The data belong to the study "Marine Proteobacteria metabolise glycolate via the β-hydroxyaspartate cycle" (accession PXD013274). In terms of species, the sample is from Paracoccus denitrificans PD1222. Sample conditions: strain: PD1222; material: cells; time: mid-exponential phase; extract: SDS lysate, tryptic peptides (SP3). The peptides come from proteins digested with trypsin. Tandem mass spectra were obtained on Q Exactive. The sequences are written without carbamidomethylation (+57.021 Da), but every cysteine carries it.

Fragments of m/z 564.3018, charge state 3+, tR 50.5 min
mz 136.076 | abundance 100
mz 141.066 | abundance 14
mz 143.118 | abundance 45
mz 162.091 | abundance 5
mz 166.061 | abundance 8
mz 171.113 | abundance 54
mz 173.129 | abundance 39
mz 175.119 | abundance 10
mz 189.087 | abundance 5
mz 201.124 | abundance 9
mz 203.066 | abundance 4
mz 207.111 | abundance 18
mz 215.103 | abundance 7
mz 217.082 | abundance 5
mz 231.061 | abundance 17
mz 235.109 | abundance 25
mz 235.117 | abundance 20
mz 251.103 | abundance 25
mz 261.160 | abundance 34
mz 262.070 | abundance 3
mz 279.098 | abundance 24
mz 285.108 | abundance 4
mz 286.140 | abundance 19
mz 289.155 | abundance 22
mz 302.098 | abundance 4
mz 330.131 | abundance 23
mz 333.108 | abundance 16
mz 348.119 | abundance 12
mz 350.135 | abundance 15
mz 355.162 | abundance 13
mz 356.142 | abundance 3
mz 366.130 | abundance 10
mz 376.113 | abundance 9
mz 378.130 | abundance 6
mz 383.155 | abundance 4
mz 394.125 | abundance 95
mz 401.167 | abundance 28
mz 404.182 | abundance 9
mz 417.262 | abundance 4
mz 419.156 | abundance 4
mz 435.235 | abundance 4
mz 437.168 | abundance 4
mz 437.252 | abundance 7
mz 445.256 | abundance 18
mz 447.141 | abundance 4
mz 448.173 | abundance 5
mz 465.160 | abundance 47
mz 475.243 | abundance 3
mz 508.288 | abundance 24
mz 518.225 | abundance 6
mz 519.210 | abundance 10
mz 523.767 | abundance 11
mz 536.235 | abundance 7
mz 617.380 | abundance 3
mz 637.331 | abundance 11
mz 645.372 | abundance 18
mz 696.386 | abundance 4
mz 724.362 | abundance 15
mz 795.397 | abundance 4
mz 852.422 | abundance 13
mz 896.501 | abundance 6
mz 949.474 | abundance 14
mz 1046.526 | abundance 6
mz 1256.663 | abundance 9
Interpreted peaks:
175.119 → y1 +R
437.252 → y3 +YV
508.288 → y4 +A
637.331 → y5 +E
724.362 → y6 +S
795.397 → y7 +A
852.422 → y8 +G
949.474 → y9 +P
475.243 → y9²⁺
1046.526 → y10 +P
523.767 → y10²⁺
1256.663 → y12 +PL
201.124 → b2 +SI
435.235 → b4 +PH
645.372 → b6 +PL
896.501 → b9 +PPG
173.129 → a2
617.380 → a6
445.256 → internal IPHP
136.076 → imm(Y)
Candidates:
1. SIPHPLPPGASEAYVR (high, 99%)
Mods: none
Elemental formula: C77H119N21O22
Calculated monoisotopic mass: 1689.8839 Da
Error: -0.2 ppm
Cleavages seen: 11 of 15
Order taken from the database: S1-I2, P3-H4, P5-L6, Y14-V15